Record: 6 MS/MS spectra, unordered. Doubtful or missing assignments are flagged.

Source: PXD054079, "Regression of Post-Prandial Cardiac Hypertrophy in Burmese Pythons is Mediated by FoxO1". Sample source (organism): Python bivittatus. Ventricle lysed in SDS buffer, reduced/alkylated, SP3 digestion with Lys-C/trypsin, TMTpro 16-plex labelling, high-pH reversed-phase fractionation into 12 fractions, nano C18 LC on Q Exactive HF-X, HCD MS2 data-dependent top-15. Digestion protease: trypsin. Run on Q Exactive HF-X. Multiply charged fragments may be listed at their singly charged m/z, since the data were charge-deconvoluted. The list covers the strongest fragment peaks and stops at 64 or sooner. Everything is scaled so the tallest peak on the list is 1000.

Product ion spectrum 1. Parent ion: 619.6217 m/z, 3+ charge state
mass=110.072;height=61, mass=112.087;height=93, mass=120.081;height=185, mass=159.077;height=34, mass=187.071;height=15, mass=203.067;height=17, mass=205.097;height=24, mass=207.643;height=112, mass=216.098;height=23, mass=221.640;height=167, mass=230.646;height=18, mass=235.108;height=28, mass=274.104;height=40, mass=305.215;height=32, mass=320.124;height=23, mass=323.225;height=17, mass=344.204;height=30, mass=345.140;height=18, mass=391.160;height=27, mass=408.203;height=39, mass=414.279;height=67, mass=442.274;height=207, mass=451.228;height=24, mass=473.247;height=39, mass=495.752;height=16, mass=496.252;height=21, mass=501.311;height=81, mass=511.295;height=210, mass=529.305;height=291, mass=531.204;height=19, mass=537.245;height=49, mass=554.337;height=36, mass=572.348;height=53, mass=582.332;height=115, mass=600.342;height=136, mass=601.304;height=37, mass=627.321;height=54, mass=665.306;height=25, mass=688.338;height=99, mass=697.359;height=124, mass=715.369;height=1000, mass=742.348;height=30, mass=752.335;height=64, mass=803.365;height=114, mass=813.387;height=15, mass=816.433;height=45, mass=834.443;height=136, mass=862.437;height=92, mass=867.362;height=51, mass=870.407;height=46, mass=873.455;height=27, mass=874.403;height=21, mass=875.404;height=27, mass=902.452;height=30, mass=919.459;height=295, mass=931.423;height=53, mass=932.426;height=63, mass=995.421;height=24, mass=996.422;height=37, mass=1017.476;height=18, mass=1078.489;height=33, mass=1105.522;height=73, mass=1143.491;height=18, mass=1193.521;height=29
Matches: none found

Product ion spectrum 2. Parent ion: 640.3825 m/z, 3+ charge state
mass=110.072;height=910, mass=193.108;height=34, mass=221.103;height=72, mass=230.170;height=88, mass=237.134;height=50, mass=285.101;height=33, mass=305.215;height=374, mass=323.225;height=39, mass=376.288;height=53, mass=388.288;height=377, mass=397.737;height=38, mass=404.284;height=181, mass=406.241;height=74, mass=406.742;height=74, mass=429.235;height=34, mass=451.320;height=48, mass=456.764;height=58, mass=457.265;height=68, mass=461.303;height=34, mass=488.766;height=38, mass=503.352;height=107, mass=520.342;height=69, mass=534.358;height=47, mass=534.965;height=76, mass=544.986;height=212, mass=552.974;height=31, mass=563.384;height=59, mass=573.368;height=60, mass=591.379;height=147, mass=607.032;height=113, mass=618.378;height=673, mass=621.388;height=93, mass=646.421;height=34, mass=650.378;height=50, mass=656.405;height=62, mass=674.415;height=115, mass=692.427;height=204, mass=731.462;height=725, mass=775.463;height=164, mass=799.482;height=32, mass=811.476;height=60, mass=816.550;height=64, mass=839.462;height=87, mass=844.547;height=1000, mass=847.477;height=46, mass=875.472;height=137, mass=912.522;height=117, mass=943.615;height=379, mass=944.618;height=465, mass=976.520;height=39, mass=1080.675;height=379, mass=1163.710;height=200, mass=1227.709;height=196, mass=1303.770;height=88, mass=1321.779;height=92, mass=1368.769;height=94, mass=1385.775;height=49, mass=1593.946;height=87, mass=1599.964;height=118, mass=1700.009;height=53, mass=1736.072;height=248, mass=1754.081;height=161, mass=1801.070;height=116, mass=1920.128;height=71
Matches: no confident match

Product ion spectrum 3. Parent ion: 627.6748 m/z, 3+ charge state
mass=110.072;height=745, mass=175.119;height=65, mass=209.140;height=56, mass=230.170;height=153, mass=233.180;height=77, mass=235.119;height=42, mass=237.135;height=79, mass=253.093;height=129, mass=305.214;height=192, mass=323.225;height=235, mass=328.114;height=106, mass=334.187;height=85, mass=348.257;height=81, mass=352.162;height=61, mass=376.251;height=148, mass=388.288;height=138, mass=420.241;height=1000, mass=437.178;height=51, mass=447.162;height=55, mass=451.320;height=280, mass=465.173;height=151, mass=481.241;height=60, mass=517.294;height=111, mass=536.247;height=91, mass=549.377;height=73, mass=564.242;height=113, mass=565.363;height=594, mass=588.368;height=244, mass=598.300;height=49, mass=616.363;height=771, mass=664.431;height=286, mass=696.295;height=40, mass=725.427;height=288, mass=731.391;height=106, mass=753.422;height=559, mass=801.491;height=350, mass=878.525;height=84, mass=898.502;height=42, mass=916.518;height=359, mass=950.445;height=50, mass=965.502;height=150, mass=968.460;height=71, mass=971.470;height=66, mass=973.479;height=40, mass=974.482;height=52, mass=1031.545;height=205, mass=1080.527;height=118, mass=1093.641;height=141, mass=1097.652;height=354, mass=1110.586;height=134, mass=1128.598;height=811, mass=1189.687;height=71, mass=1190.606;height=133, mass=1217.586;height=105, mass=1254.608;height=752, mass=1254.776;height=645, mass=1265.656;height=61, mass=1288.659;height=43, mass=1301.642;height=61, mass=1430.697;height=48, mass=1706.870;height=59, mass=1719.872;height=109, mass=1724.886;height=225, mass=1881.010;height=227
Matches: unassigned

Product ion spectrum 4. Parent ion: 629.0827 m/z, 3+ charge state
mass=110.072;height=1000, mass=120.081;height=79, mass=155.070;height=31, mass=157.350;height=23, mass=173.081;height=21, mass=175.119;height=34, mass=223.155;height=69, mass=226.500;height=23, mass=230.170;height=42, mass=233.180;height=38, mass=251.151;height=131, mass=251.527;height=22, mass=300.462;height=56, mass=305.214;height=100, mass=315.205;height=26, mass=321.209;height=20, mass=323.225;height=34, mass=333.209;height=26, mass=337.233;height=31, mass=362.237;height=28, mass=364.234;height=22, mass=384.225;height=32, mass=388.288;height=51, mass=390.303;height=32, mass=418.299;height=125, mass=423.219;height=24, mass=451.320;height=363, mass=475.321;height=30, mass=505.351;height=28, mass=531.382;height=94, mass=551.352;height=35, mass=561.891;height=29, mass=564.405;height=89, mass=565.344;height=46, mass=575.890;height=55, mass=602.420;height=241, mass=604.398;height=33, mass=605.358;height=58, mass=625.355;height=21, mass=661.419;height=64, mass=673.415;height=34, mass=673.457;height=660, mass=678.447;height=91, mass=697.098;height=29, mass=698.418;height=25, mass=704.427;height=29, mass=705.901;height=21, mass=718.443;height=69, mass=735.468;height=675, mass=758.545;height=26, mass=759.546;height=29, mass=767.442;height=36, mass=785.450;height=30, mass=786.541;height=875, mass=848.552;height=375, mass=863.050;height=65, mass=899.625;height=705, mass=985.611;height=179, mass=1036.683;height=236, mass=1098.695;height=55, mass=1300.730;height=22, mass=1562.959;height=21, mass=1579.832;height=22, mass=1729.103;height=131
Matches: none found

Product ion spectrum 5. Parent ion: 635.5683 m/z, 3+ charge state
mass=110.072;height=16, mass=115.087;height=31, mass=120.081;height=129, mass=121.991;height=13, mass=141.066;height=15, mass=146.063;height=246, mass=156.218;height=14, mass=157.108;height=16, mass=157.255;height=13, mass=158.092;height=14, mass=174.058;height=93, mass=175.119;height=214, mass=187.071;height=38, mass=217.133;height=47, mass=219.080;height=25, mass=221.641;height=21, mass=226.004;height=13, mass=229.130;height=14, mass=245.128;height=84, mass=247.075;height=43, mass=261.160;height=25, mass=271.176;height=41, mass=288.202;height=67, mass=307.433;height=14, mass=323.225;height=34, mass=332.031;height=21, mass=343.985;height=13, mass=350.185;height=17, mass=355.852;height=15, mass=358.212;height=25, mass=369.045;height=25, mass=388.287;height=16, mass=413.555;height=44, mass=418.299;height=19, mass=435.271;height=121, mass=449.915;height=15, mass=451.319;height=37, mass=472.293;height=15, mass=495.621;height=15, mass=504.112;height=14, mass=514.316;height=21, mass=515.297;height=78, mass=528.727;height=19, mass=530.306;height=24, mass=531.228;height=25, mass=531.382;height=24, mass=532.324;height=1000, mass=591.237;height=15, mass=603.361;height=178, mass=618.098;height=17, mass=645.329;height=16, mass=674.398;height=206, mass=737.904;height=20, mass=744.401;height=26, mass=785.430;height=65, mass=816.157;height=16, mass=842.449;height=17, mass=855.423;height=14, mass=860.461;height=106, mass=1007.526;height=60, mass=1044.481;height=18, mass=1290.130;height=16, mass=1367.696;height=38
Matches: none found

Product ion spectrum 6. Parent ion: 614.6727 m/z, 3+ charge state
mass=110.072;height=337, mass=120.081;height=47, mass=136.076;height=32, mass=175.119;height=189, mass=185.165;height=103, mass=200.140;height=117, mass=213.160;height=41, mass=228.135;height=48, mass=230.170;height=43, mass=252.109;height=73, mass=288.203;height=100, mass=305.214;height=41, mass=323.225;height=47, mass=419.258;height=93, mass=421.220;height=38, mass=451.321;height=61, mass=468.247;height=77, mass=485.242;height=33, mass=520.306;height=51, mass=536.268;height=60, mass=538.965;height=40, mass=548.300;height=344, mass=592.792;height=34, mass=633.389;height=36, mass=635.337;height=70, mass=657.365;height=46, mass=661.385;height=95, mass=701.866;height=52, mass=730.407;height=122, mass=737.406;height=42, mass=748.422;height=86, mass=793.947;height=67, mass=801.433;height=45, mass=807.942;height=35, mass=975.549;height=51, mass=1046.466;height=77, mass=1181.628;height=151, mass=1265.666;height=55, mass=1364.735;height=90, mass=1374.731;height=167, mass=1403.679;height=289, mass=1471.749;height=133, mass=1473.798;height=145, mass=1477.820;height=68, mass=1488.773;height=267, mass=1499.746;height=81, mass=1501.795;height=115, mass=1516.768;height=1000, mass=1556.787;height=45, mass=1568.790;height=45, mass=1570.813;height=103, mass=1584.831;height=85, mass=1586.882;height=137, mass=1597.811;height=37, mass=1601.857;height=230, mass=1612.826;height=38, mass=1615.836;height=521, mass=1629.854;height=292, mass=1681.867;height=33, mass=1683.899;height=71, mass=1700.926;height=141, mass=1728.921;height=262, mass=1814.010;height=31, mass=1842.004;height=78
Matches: not identified